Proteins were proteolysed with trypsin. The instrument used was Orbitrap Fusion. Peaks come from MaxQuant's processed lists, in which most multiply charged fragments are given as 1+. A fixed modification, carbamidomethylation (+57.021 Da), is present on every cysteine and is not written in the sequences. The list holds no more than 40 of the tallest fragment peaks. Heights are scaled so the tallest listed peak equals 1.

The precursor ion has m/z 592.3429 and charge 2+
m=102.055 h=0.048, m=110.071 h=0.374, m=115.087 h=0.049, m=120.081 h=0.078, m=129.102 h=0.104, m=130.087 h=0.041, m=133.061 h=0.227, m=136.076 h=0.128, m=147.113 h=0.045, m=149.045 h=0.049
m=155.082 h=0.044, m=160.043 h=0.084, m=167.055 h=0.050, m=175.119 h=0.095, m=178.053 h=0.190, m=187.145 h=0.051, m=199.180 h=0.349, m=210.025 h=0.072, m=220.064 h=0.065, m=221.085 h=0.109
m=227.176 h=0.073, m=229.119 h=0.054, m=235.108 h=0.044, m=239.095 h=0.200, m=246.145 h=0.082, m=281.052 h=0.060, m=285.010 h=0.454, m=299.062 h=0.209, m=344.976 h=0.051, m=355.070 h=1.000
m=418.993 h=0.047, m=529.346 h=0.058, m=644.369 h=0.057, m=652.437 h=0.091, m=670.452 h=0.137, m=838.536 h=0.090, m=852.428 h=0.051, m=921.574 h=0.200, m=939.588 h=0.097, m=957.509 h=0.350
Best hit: LIGANADLLQR (confidence 90%)
Modified residues: none | Precursor mass error: -0.7 ppm | Bond coverage: 4 of 10 | Precursor neutral mass: 1182.671 Da | Residues the ladder does not order: G3-A6, L8-Q10
Interpreted peaks:
  957.509 y(9)
  199.180 a(2)
  175.119 y(1)
  227.176 b(2)
  529.346 y(4)
  644.369 y(5)